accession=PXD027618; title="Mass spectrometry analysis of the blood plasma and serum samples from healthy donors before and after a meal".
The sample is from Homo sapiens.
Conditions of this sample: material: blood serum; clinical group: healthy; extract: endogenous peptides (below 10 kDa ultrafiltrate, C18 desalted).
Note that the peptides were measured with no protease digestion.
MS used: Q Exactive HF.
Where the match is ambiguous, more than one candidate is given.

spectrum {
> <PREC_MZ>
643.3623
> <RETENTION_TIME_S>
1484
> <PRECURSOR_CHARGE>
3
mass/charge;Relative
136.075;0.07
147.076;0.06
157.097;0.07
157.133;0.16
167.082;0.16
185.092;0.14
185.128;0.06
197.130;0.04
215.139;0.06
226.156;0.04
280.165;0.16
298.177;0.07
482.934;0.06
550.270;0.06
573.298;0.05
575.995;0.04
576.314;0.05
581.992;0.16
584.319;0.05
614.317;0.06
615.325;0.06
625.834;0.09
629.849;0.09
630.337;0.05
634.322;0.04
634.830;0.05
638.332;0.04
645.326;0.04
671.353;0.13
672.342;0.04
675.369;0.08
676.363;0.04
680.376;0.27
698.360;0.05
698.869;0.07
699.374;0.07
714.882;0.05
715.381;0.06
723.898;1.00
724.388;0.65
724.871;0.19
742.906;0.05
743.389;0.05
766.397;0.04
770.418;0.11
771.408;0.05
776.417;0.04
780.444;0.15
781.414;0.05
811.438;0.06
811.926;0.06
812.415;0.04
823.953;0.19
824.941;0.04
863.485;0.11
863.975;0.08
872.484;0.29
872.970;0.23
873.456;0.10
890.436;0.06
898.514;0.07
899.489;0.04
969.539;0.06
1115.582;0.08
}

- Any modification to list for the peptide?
  The answer is no.

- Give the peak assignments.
  y5 at 584.319, y6 +S at 671.353, y7 +V at 770.418, y8 +K at 898.514, y9 +A at 969.539, y12^2 +GSH at 625.834, y13^2 +V at 675.369, y14^2 +P at 723.898, y15^2 +L at 780.444, y16^2 +S at 823.953, y17^2 +P at 872.484, y17^3 at 581.992, b2 +AL at 185.128, y14-18^2 at 714.882, y14-17^2 at 715.381, y17-18^2 at 863.485, y17-17^2 at 863.975, a2 at 157.133, internal LPS-18 at 280.165, internal LPS at 298.177

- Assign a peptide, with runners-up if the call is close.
  ALPSLPVGSHAKVSSPQPR, very strong, 99%